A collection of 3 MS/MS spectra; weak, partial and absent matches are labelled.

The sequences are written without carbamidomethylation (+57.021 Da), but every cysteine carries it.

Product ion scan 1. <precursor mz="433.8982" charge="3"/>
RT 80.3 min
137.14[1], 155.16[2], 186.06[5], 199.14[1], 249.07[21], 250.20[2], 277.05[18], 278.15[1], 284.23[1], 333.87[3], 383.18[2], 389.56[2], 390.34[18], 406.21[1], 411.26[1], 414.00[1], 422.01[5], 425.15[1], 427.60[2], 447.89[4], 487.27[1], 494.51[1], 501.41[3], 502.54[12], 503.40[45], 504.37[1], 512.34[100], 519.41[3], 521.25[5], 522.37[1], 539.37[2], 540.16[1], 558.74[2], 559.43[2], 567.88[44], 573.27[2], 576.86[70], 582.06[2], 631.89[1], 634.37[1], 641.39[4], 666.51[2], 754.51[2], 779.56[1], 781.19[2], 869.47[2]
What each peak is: y3 = 383.18; y4 = 519.41; y5 = 666.51; y5 2+ = 333.87; y6 2+ = 390.34; y7 2+ = 447.89; y8 2+ = 512.34; y9 2+ = 576.86; b2 = 277.05; b4 = 521.25; b6 = 781.19; b9 2+ = 573.27; y4-H2O = 501.41; y4-NH3 = 502.54; y9-H2O 2+ = 567.88; a2 = 249.07; y8-H2O 2+ or b4-H2O = 503.40; b4 13C = 522.37
Top candidate: FEEDLFK(+8)VEK(+8) (firm, 99%)
Mods: a heavy SILAC label on K7 and a heavy SILAC label on K10
Share of listed intensity explained: 87%
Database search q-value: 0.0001
Source protein: Serine--tRNA ligase (serS, A6QD48)
Residues whose order the peaks leave open: V8-E9

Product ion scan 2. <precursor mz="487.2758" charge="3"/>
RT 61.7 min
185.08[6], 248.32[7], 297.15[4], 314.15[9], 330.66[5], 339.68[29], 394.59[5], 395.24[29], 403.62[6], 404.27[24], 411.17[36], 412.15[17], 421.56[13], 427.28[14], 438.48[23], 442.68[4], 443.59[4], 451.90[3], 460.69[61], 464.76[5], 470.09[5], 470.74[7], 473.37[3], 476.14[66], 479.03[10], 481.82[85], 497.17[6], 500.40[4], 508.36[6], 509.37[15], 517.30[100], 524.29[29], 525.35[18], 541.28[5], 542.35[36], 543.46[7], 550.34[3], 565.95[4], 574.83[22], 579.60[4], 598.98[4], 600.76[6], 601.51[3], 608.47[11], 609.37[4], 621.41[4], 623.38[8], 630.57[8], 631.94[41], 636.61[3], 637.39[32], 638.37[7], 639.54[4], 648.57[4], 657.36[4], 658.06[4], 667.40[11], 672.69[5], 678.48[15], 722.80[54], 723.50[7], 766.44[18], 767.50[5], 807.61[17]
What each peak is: y8 2+ = 460.69; y9 2+ = 517.30; b3 = 427.28; b4 = 541.28; b4-NH3 = 524.29
Top candidate: LFR(+10)NEPDTVK(+8)SK(+8) (fair, 80%) / other (speculative, 20%)

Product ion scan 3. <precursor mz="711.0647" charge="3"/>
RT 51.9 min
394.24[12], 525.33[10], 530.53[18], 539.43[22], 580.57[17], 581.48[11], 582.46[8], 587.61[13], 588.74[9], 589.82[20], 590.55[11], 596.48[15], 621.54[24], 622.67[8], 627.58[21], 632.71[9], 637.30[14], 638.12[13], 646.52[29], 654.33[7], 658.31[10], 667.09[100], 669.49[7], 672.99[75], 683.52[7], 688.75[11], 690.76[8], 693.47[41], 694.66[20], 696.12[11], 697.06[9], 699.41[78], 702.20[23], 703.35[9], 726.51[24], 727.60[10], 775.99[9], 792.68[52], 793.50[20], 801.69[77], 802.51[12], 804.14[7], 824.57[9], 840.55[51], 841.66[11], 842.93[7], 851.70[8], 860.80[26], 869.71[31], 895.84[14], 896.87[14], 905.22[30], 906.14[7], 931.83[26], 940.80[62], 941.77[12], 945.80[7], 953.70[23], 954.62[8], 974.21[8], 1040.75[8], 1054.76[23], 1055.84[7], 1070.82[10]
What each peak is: y7 = 669.49; y8 = 726.51; y9 = 840.55; y10 = 953.70; y11 = 1054.76; y12 2+ = 596.48; y14 2+ = 688.75; y16 2+ = 801.69; y18 2+ = 905.22; y20 3+ = 672.99; b5 = 530.53; b6 = 627.58; b10 2+ = 539.43; b12 2+ = 646.52; b16 2+ = 804.14; b19 2+ = 945.80; b20 2+ = 974.21; b17 2+ or y17-H2O 2+ = 860.80; b8 or y17 2+ = 869.71; y19 2+ or b9 = 940.80; y8 13C = 727.60; y9 13C = 841.66; y10 13C = 954.62; y11 13C = 1055.84
Top candidate: DK(+8)AAK(+8)PELAHTLNGSGLAVGR(+10) (firm, 99%)
Mods: a heavy SILAC label on K2, a heavy SILAC label on K5 and a heavy SILAC label on R21
Share of listed intensity explained: 46%
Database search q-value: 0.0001
Source protein: Serine--tRNA ligase (serS, A6QD48)
Residues whose order the peaks leave open: K2-A3, A4-K5, L8-A9, S15-G16, L17-V19

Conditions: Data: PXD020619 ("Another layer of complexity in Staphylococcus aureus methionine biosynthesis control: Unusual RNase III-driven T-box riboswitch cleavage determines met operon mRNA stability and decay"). Organism(s): Staphylococcus aureus subsp. aureus str. Newman. Enzyme used for proteolysis: trypsin. Fragmentation type: CID. Fragments were measured at unit resolution, so match them within 0.5 m/z.